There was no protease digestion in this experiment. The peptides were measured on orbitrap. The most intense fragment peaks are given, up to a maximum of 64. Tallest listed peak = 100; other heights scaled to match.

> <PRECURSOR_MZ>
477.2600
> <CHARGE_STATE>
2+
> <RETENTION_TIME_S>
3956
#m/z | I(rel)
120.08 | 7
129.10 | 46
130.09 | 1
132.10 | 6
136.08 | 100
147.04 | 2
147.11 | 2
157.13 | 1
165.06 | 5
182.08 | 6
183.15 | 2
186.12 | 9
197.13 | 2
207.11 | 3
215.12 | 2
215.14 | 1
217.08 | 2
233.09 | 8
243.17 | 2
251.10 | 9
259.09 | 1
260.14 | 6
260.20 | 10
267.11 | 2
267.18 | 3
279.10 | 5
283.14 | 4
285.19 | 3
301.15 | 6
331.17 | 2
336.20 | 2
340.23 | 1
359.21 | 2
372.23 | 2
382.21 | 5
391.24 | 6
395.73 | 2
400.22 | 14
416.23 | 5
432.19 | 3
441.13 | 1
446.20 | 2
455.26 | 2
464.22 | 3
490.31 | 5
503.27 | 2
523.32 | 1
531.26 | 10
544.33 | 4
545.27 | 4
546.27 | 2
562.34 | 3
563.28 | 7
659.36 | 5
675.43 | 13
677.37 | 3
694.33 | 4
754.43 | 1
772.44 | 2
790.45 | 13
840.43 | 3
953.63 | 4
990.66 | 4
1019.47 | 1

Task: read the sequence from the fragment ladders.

With a charge of 2+, the precursor at m/z 477.2600 amounts to 952.505 Da as a neutral molecule.

y series, C-terminal end first, starting from the mass of water plus a proton (19.018):
y1 132.10: +113.08 = L/I
y2 260.20: +128.10 = K
y3 391.24: +131.04 = M
y4 490.31: +99.07 = V
y6 675.43: +185.12 = maybe G + K; order not shown
y7 790.45: +115.02 = D
The last y ion falls 163.06 short of MH+, which corresponds to Y

b series | from N-terminus | start H+ (1.007):
b2 279.10: +278.09 = maybe D + Y, or F + M, or M + M(+15.99); order not shown
b4 464.22: +185.12 = maybe G + K; order not shown
b5 563.28: +99.06 = V
b6 694.33: +131.05 = M
From the final b ion to the whole peptide (MH+ minus water): 241.17 = maybe K + L/I; order not shown

That gives YD[185.12]VMKL; these steps do not settle the rest. Leu and Ile weigh the same, so both are written L.

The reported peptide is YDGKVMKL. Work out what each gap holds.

Gap 185.12 -> GK (185.116)
Calculated mass 952.505 Da; observed 952.505 Da.

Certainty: high
Peak identities: 132.10 -> y1; 136.08 -> imm(Y); 186.12 -> int GK; 243.17 -> y2-NH3; 251.10 -> a2; 260.14 -> int MK; 260.20 -> y2; 279.10 -> b2; 285.19 -> int GKV; 301.15 -> int DGK; 359.21 -> int KVM; 391.24 -> y3; 395.73 -> y7^2; 400.22 -> int DGKV; 416.23 -> int GKVM; 446.20 -> b4-H2O; 464.22 -> b4; 490.31 -> y4; 545.27 -> b5-H2O; 563.28 -> b5; 675.43 -> y6; 694.33 -> b6; 772.44 -> y7-H2O; 790.45 -> y7